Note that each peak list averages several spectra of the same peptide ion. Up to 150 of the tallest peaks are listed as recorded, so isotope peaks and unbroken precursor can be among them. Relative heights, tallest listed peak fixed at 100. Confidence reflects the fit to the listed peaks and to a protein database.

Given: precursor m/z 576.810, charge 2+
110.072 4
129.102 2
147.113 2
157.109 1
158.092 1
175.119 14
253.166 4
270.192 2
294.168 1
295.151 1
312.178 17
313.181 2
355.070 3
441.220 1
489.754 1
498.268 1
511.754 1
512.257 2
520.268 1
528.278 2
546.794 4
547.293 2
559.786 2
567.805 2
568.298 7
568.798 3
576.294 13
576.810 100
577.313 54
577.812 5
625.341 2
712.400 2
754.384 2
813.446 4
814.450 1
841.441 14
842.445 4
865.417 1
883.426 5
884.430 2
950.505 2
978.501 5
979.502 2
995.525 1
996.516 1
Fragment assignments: 175.119: y1 +R; 312.178: y2 +H; 441.220: y3 +E; 512.257: y4 +A; 625.341: y5 +L; 754.384: y6 +E; 883.426: y7 +E; 520.268: y8 2+ +R; 270.192: b2 +LR; 528.278: b4 +EE; 712.400: b6 +LA; 841.441: b7 +E; 978.501: b8 +H; 489.754: b8 2+; 157.109: y1-H2O; 158.092: y1-NH3; 294.168: y2-H2O; 295.151: y2-NH3; 865.417: y7-H2O; 511.754: y8-NH3 2+; 253.166: b2-NH3; 813.446: a7; 950.505: a8; 567.805: prec-H2O 2+; 568.298: prec-NH3 2+; 576.810: prec 2+; 110.072: H immonium; 313.181: y2 iso1; 568.798: prec-NH3 2+ iso1; 577.313: prec 2+ iso1; 577.812: prec 2+ iso2; 814.450: a7 iso1; 842.445: b7 iso1; 884.430: y7 iso1; 979.502: b8 iso1
Putative peptide: LREELAEHR - 0.99
Theoretical neutral mass: 1151.6047 Da
Intensity explained: 90%
Species: Escherichia coli
Stretches of unproven order: none

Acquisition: Species sampled: Escherichia coli. Fragmentation by HCD.